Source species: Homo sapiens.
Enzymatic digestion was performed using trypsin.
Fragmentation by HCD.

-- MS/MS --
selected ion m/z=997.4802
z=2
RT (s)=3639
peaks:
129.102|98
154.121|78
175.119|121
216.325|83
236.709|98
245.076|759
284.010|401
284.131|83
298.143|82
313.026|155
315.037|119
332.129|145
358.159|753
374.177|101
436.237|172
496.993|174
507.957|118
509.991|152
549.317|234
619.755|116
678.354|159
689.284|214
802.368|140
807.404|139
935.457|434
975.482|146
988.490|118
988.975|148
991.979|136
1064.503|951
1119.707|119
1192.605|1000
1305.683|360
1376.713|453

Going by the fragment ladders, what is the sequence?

The precursor has m/z 997.4802 and charge 2+, which gives a neutral mass of 1992.946 Da.

The y series goes from the C-terminus, and its starting value is water plus a proton (19.018):
y1 175.119: +156.101 = R
y3 436.237: +261.118 = possibly F + N
y4 549.317: +113.080 = L/I
y5 678.354: +129.037 = E
y6 807.404: +129.050 = E
y7 935.457: +128.053 = Q
y8 1064.503: +129.046 = E
y9 1192.605: +128.102 = K
y10 1305.683: +113.078 = L/I
y11 1376.713: +71.030 = A
From the last y ion to the whole peptide (MH+): 617.24 = residues left unassigned

Take a proton (1.007) as the start and read the b series from the N-terminus:
b2 245.076: +244.069 = possibly D + E, or M(+15.99) + P
b3 358.159: +113.083 = L/I
b 689.284: +331.125 = residues left unassigned
b 802.368: +113.084 = L/I

From b 358.159, y 1376.713 and the neutral mass: 260.09 = possibly E + M

Reading, N- to C-terminus: (244.069 Da)L(260.09 Da)ALKEQEEL(261.118 Da)R (unresolved stretches are given as masses). Each L may be isoleucine.

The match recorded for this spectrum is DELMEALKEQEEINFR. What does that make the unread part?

DE accounts for the 244.069 gap (calc. 244.070).
ME accounts for the 260.09 gap (calc. 260.083).
NF accounts for the 261.118 gap (calc. 261.111).
Its calculated mass is 1992.946 Da, and the precursor gives 1992.946.

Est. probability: 0.99
Assignments: 175.119 = y1, 245.076 = b2, 332.129 = internal MEA, 358.159 = b3, 374.177 = internal ELM, 436.237 = y3, 549.317 = y4, 678.354 = y5, 689.284 = b6, 802.368 = b7, 807.404 = y6, 935.457 = y7, 988.490 = p-H2O(2+), 988.975 = p-NH3(2+), 1064.503 = y8, 1192.605 = y9, 1305.683 = y10, 1376.713 = y11